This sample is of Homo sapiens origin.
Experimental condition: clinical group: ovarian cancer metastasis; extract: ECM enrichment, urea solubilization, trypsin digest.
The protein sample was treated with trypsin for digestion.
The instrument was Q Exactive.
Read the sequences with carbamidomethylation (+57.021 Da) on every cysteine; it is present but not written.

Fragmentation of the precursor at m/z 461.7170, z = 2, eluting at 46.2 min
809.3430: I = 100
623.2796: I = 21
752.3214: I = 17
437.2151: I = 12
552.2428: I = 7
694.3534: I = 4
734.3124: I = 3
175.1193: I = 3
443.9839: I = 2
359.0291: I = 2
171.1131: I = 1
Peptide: IGEADFN[Deamidated]R
Posterior probability: 0.98
Other candidates: none
Mods: deamidation on N7
Chemical formula: C39H59N11O15
Monoisotopic mass: 921.4192 Da
Backbone bonds with an ion: 6 of 7
Taxon: Homo sapiens
Residues whose order the peaks leave open: F6-N7
Peak annotations: b2 = 171.1131, y1 = 175.1193, y3 = 437.2151, y4 = 552.2428, y5 = 623.2796, y6-H2O = 734.3124, y6 = 752.3214, y7 = 809.3430